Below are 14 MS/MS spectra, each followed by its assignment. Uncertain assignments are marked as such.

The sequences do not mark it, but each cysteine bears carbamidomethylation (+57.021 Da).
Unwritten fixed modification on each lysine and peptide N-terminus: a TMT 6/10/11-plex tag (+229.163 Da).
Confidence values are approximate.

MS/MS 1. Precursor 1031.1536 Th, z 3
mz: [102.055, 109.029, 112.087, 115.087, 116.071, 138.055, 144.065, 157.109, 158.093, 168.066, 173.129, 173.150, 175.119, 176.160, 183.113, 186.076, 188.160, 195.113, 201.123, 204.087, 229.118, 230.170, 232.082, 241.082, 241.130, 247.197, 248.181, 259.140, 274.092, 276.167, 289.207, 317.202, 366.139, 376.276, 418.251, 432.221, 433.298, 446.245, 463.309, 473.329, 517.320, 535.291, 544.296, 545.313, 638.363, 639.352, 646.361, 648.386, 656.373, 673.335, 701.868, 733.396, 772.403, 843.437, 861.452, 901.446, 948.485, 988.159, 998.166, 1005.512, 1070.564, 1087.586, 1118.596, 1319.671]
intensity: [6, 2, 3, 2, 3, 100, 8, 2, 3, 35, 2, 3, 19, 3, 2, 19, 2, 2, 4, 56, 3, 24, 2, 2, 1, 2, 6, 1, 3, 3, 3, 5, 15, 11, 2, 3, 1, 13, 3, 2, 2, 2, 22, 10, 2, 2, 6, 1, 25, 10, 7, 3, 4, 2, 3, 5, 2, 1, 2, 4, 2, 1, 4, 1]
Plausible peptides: unidentified

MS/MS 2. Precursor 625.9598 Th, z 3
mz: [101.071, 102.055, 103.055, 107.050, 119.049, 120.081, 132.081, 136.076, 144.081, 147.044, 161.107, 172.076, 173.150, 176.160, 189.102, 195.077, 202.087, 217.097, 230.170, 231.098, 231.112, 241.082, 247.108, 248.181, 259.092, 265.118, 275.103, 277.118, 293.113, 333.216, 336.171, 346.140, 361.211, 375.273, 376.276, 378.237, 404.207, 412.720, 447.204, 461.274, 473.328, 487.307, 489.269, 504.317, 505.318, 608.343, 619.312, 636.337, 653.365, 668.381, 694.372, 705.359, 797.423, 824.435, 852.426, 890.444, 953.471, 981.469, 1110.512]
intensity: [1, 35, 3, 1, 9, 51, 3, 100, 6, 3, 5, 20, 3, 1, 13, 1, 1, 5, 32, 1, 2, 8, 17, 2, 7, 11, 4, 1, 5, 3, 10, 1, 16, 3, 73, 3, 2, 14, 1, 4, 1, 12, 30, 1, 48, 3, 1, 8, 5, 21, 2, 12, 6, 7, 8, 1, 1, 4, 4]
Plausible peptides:
1. MQFS[+79.9663]FEEYEK (confidence 99%)
Ions assigned:
immonium Q 101.07
immonium E 102.06
immonium F 120.08
immonium Y 136.08
intact tag 230.17
EE-CO internal 231.10
EE-H2O internal 241.08
EE internal 259.09
EY-CO internal 265.12
EY-H2O internal 275.10
FE internal 277.12
EY internal 293.11
a1 333.22
b1 361.21
y1 376.28
a2 461.27
y2-H2O 487.31
b2 489.27
y2 505.32
a3 608.34
b3-NH3 619.31
b3 636.34
y3 668.38
b4-H3PO4 705.36
y4 797.42
b5-H3PO4 852.43
b6-H3PO4 981.47
b7-H3PO4 1110.51

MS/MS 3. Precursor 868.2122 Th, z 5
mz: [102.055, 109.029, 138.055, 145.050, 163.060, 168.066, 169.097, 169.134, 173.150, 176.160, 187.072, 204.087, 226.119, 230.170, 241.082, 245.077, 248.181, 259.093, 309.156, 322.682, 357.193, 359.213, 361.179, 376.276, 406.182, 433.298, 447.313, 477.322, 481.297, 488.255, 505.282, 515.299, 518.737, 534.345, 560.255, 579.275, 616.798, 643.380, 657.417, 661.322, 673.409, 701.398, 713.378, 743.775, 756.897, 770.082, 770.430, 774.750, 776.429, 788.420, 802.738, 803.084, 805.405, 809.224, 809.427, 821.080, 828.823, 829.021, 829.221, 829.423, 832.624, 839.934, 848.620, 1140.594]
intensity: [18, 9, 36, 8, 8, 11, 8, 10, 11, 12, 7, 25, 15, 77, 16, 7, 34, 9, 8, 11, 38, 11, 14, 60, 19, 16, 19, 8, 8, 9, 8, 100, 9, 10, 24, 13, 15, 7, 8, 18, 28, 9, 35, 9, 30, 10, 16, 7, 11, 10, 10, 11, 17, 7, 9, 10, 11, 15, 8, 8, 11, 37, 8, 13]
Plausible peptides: no confident match

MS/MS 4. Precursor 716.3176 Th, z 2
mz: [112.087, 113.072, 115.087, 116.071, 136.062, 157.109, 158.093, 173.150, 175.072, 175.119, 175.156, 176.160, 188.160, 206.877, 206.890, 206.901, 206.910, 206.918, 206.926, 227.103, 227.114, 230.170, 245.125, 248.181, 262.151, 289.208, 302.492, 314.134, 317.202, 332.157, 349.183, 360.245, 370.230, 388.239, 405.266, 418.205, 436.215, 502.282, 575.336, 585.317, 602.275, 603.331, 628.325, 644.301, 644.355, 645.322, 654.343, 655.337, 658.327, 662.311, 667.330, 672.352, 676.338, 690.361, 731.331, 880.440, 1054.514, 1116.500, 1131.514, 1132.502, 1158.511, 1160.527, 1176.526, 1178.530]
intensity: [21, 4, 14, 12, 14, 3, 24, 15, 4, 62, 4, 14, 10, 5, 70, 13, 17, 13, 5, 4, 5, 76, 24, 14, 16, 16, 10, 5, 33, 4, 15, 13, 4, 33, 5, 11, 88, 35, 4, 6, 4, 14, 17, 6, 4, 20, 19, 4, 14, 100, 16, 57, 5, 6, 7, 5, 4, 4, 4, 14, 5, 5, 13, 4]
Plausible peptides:
1. SANTS[+79.9663]PESSSR (confidence 98%)
Ions assigned:
immonium R-NH3 112.09
y1-H2O 157.11
y1-NH3 158.09
SS internal 175.07
y1 175.12
PE internal 227.10
intact tag 230.17
y2-NH3 245.13
y2 262.15
a1 289.21
PES internal 314.13
b1 317.20
y3-NH3 332.16
y3 349.18
a2 360.25
b2-H2O 370.23
b2 388.24
y4-H2O 418.21
y4 436.22
b3 502.28
a4 575.34
b4-H2O 585.32
b4 603.33
y6-H2O 644.30
y6 662.31
prec-H3PO4^2 667.33
b5-H3PO4 672.35
y7-H3PO4 731.33

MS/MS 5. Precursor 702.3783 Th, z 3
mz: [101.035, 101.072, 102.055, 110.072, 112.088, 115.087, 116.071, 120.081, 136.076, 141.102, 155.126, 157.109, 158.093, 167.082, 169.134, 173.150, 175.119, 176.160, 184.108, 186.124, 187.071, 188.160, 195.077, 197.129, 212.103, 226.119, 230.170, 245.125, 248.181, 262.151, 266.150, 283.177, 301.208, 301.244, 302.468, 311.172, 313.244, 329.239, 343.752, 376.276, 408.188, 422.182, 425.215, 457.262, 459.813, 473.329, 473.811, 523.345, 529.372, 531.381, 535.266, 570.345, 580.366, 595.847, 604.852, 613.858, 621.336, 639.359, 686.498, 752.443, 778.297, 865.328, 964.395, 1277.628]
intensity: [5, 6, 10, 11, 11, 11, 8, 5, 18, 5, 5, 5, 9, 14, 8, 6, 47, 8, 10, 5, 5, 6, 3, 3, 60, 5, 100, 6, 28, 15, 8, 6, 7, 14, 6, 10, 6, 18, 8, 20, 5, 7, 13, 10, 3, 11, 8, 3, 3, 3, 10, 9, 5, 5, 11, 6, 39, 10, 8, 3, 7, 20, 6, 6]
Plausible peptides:
1. VKPYVNGTS[+79.9663]PVYSR (confidence 90%)
2. VKPYVNGT[+79.9663]SPVYSR (confidence 10%)
Ions assigned, taking the likeliest candidate:
immonium R-NH3 112.09
immonium Y 136.08
y1-H2O 157.11
y1-NH3 158.09
y1 175.12
intact tag 230.17
y2-NH3 245.13
y2 262.15
a1 301.24
y5^2 311.17
b1 329.24
b2^2 343.75
y3-NH3 408.19
y3 425.22
b4^2 473.81
b5^2 523.35
b6^2 580.37
y5 621.34
b2 686.50

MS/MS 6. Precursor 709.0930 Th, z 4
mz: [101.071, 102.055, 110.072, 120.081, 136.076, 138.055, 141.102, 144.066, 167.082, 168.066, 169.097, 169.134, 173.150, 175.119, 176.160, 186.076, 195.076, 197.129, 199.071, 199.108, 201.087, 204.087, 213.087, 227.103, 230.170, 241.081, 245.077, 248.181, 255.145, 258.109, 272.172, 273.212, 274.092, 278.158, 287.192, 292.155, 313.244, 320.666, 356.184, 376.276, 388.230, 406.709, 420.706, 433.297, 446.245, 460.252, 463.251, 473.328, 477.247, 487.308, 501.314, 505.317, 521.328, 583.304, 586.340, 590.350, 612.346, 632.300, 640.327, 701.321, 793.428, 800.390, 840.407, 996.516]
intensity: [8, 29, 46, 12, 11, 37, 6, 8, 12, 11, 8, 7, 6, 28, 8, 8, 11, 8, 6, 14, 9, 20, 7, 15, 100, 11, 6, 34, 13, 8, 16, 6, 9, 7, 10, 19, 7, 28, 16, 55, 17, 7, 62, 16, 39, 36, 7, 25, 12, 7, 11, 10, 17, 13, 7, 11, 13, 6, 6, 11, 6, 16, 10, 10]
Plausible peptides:
1. TDHGAEIVYKS[+79.9663]PVVS[+79.9663]GDTSPR (confidence 95%)
2. TDHGAEIVY[+79.9663]KSPVVS[+79.9663]GDTSPR (confidence 5%)
Ions assigned, taking the likeliest candidate:
immonium E 102.06
immonium H 110.07
immonium Y 136.08
y1 175.12
intact tag 230.17
y2-NH3 255.15
GAE internal 258.11
y2 272.17
b3^2 292.16
b4^2 320.67
b5^2 356.18
b6^2 420.71
b2 446.25
y4 460.25
b7^2 477.25
b3 583.30
y6 632.30
b4 640.33
y7-H3PO4 701.32
y8-H3PO4 800.39
b6 840.41
y10-H3PO4 996.52

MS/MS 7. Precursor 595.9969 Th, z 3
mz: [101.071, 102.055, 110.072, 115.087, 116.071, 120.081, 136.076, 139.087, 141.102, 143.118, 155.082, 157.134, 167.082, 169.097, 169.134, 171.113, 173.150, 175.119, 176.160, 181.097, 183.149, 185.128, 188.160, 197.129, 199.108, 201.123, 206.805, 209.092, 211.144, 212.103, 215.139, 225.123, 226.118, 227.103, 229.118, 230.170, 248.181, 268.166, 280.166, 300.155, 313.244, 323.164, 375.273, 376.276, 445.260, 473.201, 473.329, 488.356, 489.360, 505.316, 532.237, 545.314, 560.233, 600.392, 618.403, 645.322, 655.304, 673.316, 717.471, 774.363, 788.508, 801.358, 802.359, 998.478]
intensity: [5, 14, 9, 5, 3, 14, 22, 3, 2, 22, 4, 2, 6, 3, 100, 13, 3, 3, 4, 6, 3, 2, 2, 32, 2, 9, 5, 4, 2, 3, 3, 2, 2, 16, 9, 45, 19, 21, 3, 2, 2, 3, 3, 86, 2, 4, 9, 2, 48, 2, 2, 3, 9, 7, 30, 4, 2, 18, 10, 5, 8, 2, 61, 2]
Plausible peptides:
1. Y[+79.9663]SLEPVAVELK (confidence 98%)
Ions assigned:
immonium E 102.06
immonium Y 136.08
VA-CO internal 143.12
PV-CO internal 169.13
VA internal 171.11
PV internal 197.13
EP-CO internal 199.11
SL internal 201.12
EP-H2O internal 209.09
EP internal 227.10
VE internal 229.12
intact tag 230.17
PVA internal 268.17
AVE internal 300.16
y1 376.28
b1 473.20
y2 489.36
a2 532.24
b2 560.23
y3-H2O 600.39
y3 618.40
a3 645.32
b3-H2O 655.30
b3 673.32
y4 717.47
a4 774.36
y5 788.51
b4 802.36
b6 998.48

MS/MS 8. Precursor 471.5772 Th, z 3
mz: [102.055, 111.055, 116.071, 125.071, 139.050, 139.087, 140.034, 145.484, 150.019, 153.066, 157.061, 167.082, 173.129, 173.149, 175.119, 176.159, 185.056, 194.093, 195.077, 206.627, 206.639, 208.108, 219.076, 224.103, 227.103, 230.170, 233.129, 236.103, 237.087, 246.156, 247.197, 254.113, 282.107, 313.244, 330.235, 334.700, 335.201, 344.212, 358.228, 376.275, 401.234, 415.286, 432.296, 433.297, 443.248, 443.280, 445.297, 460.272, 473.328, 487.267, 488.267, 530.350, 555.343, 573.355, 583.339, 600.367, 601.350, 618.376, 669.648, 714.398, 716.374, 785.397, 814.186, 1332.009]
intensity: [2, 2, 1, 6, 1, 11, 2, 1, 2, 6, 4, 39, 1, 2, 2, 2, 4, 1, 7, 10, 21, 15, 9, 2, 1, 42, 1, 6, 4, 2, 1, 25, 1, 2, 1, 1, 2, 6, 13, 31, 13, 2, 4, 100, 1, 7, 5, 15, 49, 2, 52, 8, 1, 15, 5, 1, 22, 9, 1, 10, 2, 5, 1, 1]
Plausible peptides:
1. NGSLDS[+79.9663]PGK (confidence 99%)
Ions assigned:
intact tag 230.17
b1 344.21
y1 376.28
b2 401.23
y2-H2O 415.29
y2 433.30
a3 460.27
b3 488.27
y3 530.35
a4 573.36
b4-H2O 583.34
b4 601.35
y5-H3PO4 714.40
b5 716.37
b6-H3PO4 785.40

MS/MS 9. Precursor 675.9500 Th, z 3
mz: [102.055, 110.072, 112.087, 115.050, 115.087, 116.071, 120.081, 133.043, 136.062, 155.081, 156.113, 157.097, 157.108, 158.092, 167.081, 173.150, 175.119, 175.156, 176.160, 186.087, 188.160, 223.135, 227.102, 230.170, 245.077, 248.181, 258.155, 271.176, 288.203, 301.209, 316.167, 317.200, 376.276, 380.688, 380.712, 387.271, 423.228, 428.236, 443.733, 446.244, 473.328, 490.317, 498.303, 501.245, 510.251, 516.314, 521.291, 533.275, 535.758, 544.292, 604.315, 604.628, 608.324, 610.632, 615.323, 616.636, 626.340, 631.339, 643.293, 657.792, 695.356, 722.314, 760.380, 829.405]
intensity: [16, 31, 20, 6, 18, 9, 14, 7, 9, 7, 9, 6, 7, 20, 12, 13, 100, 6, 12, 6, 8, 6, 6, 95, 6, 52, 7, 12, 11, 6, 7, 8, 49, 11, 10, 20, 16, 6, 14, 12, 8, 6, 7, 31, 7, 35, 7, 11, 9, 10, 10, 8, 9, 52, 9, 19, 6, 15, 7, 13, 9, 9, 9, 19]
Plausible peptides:
1. SESARGS[+79.9663]DS[+79.9663]EDEVLR (confidence 98%)
Ions assigned:
immonium E 102.06
immonium R-NH3 112.09
y1-H2O 157.11
y1-NH3 158.09
y1 175.12
intact tag 230.17
y2-NH3 271.18
y2 288.20
b1 317.20
b5^2 380.71
y3 387.27
b2-H2O 428.24
b7-H3PO4^2 443.73
b2 446.24
y4-H2O 498.30
b8-H3PO4^2 501.25
y4 516.31
b3 533.28
b4 604.32
y5 631.34
prec-H3PO4^3 643.29
y6 760.38
y7-H3PO4 829.41

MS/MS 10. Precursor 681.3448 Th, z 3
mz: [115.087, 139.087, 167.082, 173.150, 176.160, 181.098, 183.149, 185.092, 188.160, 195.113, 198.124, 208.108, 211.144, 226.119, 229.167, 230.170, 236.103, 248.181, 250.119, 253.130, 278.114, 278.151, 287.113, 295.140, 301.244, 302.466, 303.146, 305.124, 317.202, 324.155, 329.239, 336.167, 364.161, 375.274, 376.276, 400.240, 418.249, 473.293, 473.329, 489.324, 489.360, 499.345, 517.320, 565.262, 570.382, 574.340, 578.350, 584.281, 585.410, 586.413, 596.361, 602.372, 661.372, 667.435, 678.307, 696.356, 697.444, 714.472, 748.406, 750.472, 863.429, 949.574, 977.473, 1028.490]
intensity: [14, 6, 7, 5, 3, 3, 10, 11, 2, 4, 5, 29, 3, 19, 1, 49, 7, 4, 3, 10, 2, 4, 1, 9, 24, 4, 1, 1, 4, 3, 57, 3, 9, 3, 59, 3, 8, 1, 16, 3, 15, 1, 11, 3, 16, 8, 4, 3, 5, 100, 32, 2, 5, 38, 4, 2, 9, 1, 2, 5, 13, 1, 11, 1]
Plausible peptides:
1. STVGSSDNSS[+79.9663]PQPLK (confidence 85%)
2. STVGSSDNS[+79.9663]SPQPLK (confidence 15%)
Ions assigned, taking the likeliest candidate:
intact tag 230.17
b1 317.20
y1 376.28
b2-H2O 400.24
b2 418.25
a3 489.32
y2 489.36
b3 517.32
b4 574.34
y3 586.41
b5 661.37
y4-NH3 697.44
y4 714.47
b6 748.41
b7 863.43
b8 977.47

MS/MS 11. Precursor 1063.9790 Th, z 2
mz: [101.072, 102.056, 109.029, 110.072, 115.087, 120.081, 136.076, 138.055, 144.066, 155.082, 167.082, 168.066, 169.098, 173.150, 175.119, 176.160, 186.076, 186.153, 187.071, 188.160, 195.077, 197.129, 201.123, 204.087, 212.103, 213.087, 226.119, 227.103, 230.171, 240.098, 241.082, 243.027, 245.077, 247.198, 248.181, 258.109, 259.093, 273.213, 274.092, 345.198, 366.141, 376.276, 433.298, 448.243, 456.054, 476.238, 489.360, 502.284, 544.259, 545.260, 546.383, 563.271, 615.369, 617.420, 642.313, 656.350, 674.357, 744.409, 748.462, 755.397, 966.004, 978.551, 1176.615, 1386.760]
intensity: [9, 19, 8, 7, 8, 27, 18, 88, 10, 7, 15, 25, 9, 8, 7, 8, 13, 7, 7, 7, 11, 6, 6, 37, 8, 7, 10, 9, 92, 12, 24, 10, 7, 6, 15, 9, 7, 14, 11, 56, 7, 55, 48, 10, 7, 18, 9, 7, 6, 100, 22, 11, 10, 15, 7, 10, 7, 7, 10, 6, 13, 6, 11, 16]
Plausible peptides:
1. DMS[+79.9663]PLS[+79.9663]ETEMALGK (confidence 95%)
Ions assigned:
immonium E 102.06
intact tag 230.17
b1 345.20
y1 376.28
y2 433.30
a2 448.24
b2 476.24
b3-H3PO4 545.26
y3 546.38
y4 617.42
b4-H3PO4 642.31
y5 748.46
b5-H3PO4 755.40
y7 978.55
y9-H3PO4 1176.62
y11-H3PO4 1386.76

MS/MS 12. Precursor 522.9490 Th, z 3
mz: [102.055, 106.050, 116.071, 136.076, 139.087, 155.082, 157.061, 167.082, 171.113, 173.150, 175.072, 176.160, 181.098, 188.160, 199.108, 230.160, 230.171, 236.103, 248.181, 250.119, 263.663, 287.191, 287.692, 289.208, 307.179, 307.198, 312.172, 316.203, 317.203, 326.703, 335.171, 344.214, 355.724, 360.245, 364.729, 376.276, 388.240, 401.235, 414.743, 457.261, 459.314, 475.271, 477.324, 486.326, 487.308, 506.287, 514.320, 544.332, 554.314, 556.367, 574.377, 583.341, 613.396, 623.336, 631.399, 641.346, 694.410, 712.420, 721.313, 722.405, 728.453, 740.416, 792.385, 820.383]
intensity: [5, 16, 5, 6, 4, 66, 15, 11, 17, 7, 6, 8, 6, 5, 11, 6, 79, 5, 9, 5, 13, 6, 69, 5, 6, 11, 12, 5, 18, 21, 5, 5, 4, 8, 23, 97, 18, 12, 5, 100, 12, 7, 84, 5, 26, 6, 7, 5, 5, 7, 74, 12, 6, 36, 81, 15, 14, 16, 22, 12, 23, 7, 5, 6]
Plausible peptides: no confident match

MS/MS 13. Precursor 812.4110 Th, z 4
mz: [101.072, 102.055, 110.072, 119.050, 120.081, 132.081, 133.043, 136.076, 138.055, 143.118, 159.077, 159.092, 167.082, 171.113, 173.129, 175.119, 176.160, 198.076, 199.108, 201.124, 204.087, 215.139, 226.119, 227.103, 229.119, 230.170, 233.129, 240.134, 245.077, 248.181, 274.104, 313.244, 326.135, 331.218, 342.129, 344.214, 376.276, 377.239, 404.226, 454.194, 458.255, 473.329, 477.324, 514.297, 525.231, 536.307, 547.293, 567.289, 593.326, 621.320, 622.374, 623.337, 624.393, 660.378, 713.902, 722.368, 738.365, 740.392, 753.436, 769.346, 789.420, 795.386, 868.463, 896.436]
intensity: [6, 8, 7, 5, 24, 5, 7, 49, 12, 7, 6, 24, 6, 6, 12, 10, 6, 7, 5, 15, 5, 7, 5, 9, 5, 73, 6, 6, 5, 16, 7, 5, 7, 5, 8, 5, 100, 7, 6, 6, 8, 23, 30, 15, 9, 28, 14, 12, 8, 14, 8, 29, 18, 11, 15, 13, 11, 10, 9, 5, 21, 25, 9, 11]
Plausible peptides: unknown

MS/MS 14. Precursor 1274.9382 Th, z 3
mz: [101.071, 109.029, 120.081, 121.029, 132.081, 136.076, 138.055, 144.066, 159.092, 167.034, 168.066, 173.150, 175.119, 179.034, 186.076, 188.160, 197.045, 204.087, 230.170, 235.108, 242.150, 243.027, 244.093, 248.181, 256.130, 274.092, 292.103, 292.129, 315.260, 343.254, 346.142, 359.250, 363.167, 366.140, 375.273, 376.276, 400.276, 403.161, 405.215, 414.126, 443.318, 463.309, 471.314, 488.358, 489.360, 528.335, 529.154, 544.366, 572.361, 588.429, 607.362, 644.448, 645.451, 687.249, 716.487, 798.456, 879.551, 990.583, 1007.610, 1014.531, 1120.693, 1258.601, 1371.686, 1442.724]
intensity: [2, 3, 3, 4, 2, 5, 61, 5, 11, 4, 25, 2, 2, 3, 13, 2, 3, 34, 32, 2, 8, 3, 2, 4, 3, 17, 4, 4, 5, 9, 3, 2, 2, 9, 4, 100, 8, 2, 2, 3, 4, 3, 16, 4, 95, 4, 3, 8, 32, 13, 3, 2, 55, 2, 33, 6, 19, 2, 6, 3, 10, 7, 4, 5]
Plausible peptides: no peptide assigned

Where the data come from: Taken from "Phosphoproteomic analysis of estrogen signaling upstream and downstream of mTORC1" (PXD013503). The sample was prepared from Homo sapiens. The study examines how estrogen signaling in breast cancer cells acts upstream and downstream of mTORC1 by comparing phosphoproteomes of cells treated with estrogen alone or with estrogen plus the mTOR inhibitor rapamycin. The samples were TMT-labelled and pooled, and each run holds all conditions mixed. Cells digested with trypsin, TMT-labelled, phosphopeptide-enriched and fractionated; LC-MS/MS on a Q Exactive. Data were collected on Q Exactive.